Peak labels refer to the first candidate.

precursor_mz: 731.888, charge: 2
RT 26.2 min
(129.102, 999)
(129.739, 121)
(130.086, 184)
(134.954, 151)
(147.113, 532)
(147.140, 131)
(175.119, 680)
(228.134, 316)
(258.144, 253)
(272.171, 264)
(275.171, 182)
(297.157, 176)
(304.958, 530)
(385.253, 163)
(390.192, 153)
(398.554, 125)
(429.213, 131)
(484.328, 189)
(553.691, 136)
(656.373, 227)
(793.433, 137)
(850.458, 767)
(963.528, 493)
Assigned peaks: 175.12 [y1], 272.17 [y2], 385.25 [y3], 484.33 [y4], 656.37 [y6], 793.43 [y7], 850.46 [y8], 963.53 [y9], 297.16 [b3-18], 258.14 [KE internal]
Hits:
1. GKEGQLGHGDVLPR (0.98)
PTMs: none
Order not fixed by the main ion series: G1-Q5, G9-D10

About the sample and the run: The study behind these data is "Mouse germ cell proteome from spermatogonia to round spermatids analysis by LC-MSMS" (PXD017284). Sample: Mus musculus. Protein cleavage by trypsin. Mass spectrometer: Q Exactive HF. Fragmentation method: HCD.